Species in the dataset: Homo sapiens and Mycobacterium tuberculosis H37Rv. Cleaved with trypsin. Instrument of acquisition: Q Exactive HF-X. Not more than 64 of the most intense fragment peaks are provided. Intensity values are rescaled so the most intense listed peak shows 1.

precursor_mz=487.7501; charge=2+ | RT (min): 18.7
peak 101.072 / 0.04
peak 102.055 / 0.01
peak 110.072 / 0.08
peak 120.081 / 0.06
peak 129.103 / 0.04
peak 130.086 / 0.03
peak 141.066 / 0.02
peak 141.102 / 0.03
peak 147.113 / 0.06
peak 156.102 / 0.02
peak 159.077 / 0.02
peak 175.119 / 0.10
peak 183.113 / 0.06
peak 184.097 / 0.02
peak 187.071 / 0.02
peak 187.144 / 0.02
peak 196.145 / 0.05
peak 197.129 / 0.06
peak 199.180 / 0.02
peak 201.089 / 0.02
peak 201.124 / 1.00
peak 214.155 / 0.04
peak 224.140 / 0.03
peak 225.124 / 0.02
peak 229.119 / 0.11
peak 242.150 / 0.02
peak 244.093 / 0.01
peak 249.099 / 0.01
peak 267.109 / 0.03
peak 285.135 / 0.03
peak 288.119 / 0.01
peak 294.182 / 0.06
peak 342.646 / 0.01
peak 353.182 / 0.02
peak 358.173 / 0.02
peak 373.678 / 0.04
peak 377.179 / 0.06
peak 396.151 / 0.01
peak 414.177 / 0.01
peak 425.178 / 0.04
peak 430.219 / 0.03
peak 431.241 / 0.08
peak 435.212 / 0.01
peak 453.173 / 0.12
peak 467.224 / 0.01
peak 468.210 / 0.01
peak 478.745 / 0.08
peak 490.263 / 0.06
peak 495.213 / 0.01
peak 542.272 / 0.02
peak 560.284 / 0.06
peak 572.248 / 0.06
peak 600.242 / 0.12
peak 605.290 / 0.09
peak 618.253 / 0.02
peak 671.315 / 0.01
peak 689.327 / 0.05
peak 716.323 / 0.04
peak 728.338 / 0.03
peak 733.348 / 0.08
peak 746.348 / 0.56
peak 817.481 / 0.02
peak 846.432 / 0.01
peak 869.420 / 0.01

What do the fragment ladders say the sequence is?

Taking the precursor at m/z 487.7501 with its charge of 2+, we get a neutral mass of 973.486 Da.

y-ion series, C-terminus onward, starting at 19.018 (water plus a proton):
y1 175.119: +156.101 = R
y3 377.179: +202.060 = a gap consistent with A + M, or D + S
y4 490.263: +113.084 = L/I
y5 605.290: +115.027 = D
y6 733.348: +128.058 = Q
y7 846.432: +113.084 = L/I
Mass difference, last y ion to MH+: 128.06 = Q

Reading, N- to C-terminus: QLQDL{202.060}R (unresolved stretches are given as masses). I and L are not distinguished.

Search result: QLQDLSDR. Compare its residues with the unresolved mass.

202.060 Da is SD, whose residues add up to 202.059.
The whole peptide comes to 973.483 Da, against 973.486 measured.

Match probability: 99%
Annotation: 175.119 (y1), 377.179 (y3), 490.263 (y4), 605.290 (y5), 733.348 (y6), 846.432 (y7), 242.150 (b2), 716.323 (y6-NH3), 358.173 (y6-H2O^2+), 224.140 (b2-H2O), 225.124 (b2-NH3), 353.182 (b3-NH3), 467.224 (b4-H2O), 468.210 (b4-NH3), 101.072 (a1), 214.155 (a2), 478.745 (precursor-H2O^2+)